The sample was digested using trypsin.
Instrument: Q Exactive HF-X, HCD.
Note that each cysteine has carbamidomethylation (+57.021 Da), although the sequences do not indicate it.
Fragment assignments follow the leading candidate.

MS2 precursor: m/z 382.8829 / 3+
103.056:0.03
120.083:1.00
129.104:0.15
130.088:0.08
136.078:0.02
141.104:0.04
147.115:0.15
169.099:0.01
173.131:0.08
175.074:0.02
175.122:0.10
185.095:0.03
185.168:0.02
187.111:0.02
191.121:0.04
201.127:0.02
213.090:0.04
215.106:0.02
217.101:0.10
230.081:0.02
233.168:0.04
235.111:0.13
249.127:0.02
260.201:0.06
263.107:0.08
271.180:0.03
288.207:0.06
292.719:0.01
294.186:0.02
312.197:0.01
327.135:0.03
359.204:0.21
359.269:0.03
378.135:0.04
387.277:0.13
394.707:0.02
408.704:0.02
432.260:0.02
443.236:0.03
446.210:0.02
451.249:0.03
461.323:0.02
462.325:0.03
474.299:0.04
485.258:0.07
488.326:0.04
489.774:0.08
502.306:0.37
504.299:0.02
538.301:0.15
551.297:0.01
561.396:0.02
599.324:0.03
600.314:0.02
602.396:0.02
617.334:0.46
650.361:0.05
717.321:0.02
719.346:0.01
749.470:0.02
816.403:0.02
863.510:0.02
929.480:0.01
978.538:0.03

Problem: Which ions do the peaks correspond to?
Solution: y1+ +K 147.12 | y2+ +L 260.20 | y3+ +V 359.27 | y4+ +D 474.30 | y5+ +K 602.40 | y6+ +F 749.47 | y7+ +N 863.51 | y7++ 432.26 | y8+ +D 978.54 | y8++ 489.77 | y9++ +P 538.30 | y9+++ 359.20 | b2+ +AP 169.10 | y1-H2O+ 129.10 | y1-NH3+ 130.09 | a2+ 141.10 | int(PDN) 327.14 | imm(F) 120.08

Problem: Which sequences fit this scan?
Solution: APDNFKDVLK - secure